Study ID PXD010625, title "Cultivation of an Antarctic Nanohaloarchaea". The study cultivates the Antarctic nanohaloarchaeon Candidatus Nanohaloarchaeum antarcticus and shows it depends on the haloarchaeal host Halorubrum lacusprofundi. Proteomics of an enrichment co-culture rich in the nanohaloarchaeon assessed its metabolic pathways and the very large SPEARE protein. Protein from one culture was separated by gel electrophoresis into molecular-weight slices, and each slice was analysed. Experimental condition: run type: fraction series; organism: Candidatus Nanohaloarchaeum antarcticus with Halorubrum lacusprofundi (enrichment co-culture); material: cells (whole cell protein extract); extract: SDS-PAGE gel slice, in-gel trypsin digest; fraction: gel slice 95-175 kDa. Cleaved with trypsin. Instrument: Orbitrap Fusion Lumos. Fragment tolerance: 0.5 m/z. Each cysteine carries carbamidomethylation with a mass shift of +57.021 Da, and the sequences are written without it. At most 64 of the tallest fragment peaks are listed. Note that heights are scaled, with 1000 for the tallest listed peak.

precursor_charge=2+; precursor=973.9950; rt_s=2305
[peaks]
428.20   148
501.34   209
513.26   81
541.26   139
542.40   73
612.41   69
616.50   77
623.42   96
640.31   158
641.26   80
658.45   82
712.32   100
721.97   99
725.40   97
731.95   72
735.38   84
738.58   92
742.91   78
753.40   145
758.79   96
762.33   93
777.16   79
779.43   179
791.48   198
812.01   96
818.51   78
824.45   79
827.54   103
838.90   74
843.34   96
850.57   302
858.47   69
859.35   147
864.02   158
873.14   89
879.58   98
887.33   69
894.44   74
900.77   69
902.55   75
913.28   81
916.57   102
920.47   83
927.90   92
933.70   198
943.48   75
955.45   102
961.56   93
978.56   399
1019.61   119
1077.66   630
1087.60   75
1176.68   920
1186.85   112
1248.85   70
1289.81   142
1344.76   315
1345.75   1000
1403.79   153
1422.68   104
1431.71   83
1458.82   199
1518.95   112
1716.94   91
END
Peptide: ETPTDNIVVQAYDGVLGR
Assignment confidence: 0.99
Calculated monoisotopic mass: 1945.9745 Da
Precursor mass error: +0.5 ppm
Matched intensity: 38%
Backbone bonds with an ion: 11 of 17
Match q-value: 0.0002
Order taken from the database: E1-T2, P3-T4, G14-R18
What each peak is:
* 501.34 = y5
* 616.50 = y6
* 779.43 = y7
* 850.57 = y8
* 978.56 = y9
* 1077.66 = y10
* 1176.68 = y11
* 1289.81 = y12
* 1403.79 = y13
* 1518.95 = y14
* 1716.94 = y16
* 658.45 = b6
* 961.56 = y9-NH3
* 640.31 = b6-H2O
* 753.40 = b7-H2O